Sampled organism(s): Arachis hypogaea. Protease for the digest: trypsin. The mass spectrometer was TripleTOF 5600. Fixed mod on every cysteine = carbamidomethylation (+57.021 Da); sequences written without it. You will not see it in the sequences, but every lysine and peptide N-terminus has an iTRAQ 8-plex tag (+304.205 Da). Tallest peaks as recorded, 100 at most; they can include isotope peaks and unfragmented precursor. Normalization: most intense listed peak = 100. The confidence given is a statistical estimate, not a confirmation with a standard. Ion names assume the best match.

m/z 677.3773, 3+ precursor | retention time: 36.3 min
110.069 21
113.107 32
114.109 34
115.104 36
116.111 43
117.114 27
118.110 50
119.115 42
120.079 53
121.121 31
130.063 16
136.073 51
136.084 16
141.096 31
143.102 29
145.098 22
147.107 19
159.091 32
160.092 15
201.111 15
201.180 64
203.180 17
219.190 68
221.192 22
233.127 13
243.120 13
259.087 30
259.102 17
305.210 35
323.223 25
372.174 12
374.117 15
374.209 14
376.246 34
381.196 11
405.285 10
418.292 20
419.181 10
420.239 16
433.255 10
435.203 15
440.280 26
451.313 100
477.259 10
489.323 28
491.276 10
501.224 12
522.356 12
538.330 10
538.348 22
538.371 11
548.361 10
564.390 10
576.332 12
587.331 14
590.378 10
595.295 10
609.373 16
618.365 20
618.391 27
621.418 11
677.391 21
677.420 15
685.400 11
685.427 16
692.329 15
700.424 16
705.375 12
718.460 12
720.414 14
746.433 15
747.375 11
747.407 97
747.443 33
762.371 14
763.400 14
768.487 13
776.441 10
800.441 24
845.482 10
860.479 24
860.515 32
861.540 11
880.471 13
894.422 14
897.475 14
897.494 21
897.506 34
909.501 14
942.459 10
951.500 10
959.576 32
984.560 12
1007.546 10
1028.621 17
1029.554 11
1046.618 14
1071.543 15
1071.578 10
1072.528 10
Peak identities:
* 113.107 = reporter
* 114.109 = reporter
* 115.104 = reporter
* 116.111 = reporter
* 117.114 = reporter
* 118.110 = reporter
* 119.115 = reporter
* 121.121 = reporter
* 305.210 = tag ion
* 372.174 = int. LEE
* 376.246 = b1
* 451.313 = y1
* 489.323 = b2
* 538.348 = y2
* 590.378 = a3
* 618.365 = b3
* 685.427 = y3
* 747.407 = b4
* 800.441 = y4
* 860.515 = b5
* 880.471 = y5-NH3
* 897.494 = y5
* 959.576 = b6
* 1046.618 = b7
* 1071.578 = y7
Match: ALEELVSSPDFSK
Posterior probability: 0.99
Other contenders: none in contention
Modifications: only the fixed ones | Elemental formula: C77[13C]14H148N20[15N]2O29 | Calculated mass: 2029.1193 Da | Precursor error: -4.5 ppm | Explained intensity: 37% | Cleavages seen: 12 of 12 | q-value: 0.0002 | Order not shown by the fragments: none